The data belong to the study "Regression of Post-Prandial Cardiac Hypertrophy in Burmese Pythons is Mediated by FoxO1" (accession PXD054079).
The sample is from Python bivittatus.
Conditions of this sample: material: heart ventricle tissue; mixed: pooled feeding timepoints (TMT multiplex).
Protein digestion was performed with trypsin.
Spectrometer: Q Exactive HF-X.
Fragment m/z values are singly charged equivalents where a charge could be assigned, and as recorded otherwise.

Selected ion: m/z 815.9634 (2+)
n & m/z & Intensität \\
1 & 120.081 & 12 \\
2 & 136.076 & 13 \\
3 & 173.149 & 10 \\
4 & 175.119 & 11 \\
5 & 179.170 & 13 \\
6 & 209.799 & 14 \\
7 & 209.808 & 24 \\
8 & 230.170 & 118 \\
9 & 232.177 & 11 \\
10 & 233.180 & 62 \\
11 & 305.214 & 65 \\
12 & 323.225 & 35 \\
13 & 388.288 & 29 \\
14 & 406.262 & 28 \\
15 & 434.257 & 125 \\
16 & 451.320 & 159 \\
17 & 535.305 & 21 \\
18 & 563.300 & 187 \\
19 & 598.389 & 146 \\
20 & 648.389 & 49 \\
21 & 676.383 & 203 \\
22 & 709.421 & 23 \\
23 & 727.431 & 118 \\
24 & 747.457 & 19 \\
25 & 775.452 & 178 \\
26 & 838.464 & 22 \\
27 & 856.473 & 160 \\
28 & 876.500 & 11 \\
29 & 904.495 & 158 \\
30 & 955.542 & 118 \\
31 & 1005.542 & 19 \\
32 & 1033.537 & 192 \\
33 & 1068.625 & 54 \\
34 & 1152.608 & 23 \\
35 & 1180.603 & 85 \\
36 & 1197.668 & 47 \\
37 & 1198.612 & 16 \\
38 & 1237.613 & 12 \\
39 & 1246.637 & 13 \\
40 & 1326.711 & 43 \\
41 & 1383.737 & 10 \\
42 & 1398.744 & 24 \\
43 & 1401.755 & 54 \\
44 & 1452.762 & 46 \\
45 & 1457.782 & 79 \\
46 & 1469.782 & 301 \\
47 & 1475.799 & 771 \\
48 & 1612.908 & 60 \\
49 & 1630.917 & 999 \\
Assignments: y1 = 451.320; y2 = 598.389; y3 = 727.431; y4 = 856.473; y5 = 955.542; y6 = 1068.625; y7 = 1197.668; b1 = 434.257; b2 = 563.300; b3 = 676.383; b4 = 775.452; b5 = 904.495; b6 = 1033.537; b7 = 1180.603; y3-H2O = 709.421; y4-H2O = 838.464; a1 = 406.262; a2 = 535.305; a3 = 648.389; a4 = 747.457; a5 = 876.500; a6 = 1005.542; a7 = 1152.608; parent = 1630.917; Imm-F = 120.081; tag ion = 305.214
Call: [TMTpro]-EEIVEEFK[TMTpro]
Reliability: 99%
PTMs: a TMTpro tag on the N-terminus and a TMTpro tag on K8; Molecular formula: C62[13C]14H121N11[15N]4O23; Calculated monoisotopic mass: 1629.9111 Da; Precursor error: +0.7 ppm; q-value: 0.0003; Source protein: Fibrinogen alpha chain (FGA, A0A9F3QUU7); Protein positions: 319-326; Precursor neutral mass: 1629.912 Da